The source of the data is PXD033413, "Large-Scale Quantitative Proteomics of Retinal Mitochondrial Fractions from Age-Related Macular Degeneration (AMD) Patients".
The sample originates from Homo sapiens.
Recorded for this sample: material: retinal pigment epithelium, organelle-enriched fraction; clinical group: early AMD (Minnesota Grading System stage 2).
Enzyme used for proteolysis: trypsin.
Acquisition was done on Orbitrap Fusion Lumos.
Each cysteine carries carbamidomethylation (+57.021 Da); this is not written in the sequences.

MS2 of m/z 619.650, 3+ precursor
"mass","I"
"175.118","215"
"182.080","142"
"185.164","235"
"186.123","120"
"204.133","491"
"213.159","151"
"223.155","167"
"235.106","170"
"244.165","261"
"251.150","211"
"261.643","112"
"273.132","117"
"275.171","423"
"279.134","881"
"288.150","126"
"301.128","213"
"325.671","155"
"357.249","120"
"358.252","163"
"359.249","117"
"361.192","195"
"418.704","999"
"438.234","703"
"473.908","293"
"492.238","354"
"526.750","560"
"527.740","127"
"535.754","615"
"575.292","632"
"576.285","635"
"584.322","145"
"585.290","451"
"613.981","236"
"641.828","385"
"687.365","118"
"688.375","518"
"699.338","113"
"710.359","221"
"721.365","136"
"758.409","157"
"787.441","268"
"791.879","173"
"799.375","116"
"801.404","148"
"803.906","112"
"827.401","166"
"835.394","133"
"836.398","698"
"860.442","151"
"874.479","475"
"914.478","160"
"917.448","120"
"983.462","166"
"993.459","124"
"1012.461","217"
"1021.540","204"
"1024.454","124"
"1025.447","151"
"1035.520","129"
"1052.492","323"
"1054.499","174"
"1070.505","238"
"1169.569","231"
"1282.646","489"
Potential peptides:
1. HLRDQADFSVLHYAGK (very high)
Molecular formula: C83H125N25O24 | Theoretical neutral mass: 1855.9329 Da | Matched intensity: 75% | Cleavages seen: 13 of 15 | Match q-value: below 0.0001 | Protein match: Myosin-14 (MYH14, Q7Z406) | Residues: 587-602
Identified fragments: 418.704 (b7^2), 438.234 (y4), 836.398 (b7), 576.285 (b10-18^2), 575.292 (y5), 535.754 (b9^2), 526.750 (b9-18^2), 688.375 (y6), 204.133 (y2), 1282.646 (b11), 874.479 (y8), 585.290 (b10^2), 275.171 (y3), 641.828 (b11^2), 492.238 (b8^2), 1052.492 (b9-18), 787.441 (y7), 1070.505 (b9), 613.981 (parent-17^3), 185.164 (int. VL-28), 1169.569 (b10), 710.359 (b12^2), 301.128 (int. HY), 251.150 (b2), 1021.540 (y9), 361.192 (b6^2), 791.879 (b13^2), 235.106 (int. FS), 223.155 (a2), 983.462 (b8), 827.401 (b14^2), 325.671 (b5^2), 860.442 (y15^2), 213.159 (int. VL), 721.365 (b6), 288.150 (y5^2), 186.123 (y2-18), 273.132 (int. HY-28), 261.643 (b4^2), 803.906 (y14^2)